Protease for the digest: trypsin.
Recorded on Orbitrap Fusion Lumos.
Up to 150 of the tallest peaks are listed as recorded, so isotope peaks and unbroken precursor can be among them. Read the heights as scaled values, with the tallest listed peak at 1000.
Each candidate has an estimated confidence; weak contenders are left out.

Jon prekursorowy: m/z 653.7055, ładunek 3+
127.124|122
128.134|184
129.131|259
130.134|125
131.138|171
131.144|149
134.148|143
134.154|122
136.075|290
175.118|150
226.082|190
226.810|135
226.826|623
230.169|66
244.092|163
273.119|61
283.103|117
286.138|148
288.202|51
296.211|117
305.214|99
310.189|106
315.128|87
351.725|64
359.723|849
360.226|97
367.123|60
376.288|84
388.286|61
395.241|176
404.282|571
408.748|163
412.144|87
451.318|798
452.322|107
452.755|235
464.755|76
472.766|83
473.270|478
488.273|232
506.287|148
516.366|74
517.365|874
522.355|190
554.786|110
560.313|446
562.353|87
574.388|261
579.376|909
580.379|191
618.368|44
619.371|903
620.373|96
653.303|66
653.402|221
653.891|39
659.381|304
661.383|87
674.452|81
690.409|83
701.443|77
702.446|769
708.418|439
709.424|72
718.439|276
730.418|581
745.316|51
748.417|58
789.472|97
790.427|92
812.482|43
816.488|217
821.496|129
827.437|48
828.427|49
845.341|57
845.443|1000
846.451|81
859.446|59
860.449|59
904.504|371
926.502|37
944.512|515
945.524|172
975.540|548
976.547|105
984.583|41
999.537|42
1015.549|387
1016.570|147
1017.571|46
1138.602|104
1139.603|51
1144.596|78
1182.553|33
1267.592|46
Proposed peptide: [TMTpro]-SNLVADAYLEGAK[TMTpro]
Probability correct: 0.99
Other possibilities: none found
Modifications: a TMTpro tag on the N-terminus and a TMTpro tag on K13
Precursor error: -1.2 ppm
Share of listed intensity explained: 39%
Bonds covered: 11 of 12
Protein match: Small ribosomal subunit protein uS2 (rpsB, Q6MGY6)
Taxon: Bdellovibrio bacteriovorus
Measured neutral mass: 1958.095 Da
Order not shown by the fragments: S1-N2
Identified fragments: 451.318 = y1 +K[TMTpro], 522.355 = y2 +A, 579.376 = y3 +G, 708.418 = y4 +E, 821.496 = y5 +L, 506.287 = b2 +[TMTpro]-SN, 619.371 = b3 +L, 718.439 = b4 +V, 789.472 = b5 +A, 904.504 = b6 +D, 975.540 = b7 +A, 1138.602 = b8 +Y, 562.353 = y3-17, 690.409 = y4-18, 488.273 = b2-18, 286.138 = internal VAD, 136.075 = Imm-Y, 305.214 = intact tag, 127.124 = reporter, 128.134 = reporter, 129.131 = reporter, 130.134 = reporter, 131.138 = reporter, 131.144 = reporter, 134.148 = reporter, 134.154 = reporter, 452.322 = y1 iso1, 580.379 = y3 iso1, 620.373 = b3 iso1, 709.424 = y4 iso1, 976.547 = b7 iso1, 1139.603 = b8 iso1